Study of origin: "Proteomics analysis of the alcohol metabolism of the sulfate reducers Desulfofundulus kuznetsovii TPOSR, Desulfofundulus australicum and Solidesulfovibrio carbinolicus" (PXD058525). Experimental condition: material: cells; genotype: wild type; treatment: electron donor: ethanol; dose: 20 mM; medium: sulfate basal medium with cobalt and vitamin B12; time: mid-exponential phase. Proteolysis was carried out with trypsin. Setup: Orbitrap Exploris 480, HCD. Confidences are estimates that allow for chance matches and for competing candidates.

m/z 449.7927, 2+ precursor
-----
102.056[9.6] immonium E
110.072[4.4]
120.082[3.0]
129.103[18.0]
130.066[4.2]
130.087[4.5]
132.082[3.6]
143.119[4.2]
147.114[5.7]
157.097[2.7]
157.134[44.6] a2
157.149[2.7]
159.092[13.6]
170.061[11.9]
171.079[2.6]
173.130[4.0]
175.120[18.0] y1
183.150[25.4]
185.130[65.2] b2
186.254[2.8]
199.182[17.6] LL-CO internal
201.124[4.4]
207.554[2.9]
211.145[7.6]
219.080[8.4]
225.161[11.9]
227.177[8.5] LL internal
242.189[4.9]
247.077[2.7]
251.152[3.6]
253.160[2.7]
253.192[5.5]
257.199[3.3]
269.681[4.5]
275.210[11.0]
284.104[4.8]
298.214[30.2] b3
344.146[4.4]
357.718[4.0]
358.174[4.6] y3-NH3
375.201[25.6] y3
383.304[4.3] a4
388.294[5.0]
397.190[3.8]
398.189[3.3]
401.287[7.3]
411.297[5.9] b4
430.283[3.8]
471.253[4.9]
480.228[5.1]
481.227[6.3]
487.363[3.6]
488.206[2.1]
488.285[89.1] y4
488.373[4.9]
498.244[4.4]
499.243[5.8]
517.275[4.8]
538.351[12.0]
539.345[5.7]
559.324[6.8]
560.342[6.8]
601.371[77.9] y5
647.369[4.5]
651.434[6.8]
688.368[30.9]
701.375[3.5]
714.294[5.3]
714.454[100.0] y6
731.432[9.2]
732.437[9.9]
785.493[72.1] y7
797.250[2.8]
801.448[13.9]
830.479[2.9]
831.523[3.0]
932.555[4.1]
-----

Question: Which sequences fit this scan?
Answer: IALLLAER
P(correct): 0.99

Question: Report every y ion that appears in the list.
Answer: y1, y3, y4, y5, y6 and y7.

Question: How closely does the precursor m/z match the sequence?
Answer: Theory gives m/z 449.7897; the error is then +6.8 ppm.

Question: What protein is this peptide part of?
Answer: Curli assembly protein CsgG (C3Y92_02600, A0A4P6HI52, Solidesulfovibrio carbinolicus), residues 60 to 67.